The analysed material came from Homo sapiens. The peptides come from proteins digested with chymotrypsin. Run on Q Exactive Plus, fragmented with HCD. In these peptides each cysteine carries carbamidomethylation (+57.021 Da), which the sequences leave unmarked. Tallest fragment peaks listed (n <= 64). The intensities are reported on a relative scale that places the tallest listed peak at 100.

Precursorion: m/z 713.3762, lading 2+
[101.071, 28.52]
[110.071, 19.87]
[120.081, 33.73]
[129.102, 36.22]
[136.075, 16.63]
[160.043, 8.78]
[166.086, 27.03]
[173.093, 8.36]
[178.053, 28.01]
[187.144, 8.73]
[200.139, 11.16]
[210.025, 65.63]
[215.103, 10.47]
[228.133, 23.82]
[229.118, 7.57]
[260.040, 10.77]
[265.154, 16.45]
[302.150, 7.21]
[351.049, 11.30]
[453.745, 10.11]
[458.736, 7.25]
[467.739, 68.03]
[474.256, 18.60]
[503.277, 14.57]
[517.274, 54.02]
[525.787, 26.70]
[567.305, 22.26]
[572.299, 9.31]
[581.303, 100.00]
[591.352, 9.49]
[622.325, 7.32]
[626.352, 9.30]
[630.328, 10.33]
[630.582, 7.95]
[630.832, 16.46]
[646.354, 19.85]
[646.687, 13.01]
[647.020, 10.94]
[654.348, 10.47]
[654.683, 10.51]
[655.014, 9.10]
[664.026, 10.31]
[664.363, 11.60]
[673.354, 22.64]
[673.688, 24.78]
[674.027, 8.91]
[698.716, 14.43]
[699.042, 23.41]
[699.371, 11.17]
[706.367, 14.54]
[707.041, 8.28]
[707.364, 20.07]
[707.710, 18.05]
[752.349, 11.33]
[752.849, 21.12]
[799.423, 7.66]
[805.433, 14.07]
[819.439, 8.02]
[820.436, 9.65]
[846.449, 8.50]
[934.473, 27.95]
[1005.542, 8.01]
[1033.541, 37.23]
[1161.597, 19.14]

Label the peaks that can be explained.
y1+ = 166.086 | y2+ = 265.154 | b2+ = 215.103 | b6+ = 706.367 | b7+ = 805.433 | b8+ = 934.473 | b8++ = 467.739 | b9+ = 1033.541 | b9++ = 517.274 | b10+ = 1161.597 | b10++ = 581.303 | b11++ = 630.832 | b8-H2O++ = 458.736 | b10-H2O++ = 572.299 | b11-NH3++ = 622.325 | a9+ = 1005.542 | int(VQ-CO) = 200.139 | int(VQ) = 228.133 | int(VE) = 229.118 | imm. Q = 101.071 | imm. H = 110.071 | imm. F = 120.081

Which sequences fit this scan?
VDTPRHVEVQVF [99%]

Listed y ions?
y1 and y2.